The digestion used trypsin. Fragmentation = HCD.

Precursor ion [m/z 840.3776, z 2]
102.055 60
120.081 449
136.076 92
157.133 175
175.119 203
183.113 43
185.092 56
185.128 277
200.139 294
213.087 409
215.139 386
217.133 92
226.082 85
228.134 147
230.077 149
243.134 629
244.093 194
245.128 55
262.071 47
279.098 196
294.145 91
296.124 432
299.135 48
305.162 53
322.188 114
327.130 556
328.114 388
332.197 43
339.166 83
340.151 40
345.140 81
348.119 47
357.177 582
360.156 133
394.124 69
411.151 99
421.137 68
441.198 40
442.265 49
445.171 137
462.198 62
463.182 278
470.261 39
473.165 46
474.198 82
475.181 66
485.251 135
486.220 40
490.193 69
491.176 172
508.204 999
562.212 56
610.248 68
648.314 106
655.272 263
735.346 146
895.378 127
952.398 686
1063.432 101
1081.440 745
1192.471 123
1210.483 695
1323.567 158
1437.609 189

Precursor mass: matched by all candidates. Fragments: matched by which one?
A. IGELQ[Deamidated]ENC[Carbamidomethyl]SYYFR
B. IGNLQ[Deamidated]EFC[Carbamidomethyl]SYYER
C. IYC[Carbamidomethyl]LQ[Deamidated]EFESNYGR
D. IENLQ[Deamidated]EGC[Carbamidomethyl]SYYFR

Choice D, IENLQ[Deamidated]EGC[Carbamidomethyl]SYYFR.

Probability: 99%
Identified fragments:
1081.440: y_8
1210.483: y_9
952.398: y_7
243.134: b_2
357.177: b_3
120.081: immonium F
215.139: a_2
200.139: internal-NL-CO
175.119: y_1
244.093: internal-EN
1437.609: y_11
1323.567: y_10
228.134: internal-NL
735.346: y_5
485.251: y_3
895.378: y_6
1192.471: y_9-H2O
322.188: y_2
648.314: y_4
1063.432: y_8-H2O
136.076: immonium Y
226.082: internal-EN-H2O
339.166: b_3-H2O
102.055: immonium E
305.162: y_2-NH3
442.265: a_4
340.151: b_3-NH3
486.220: internal-ENLQ[Deamidated]
470.261: b_4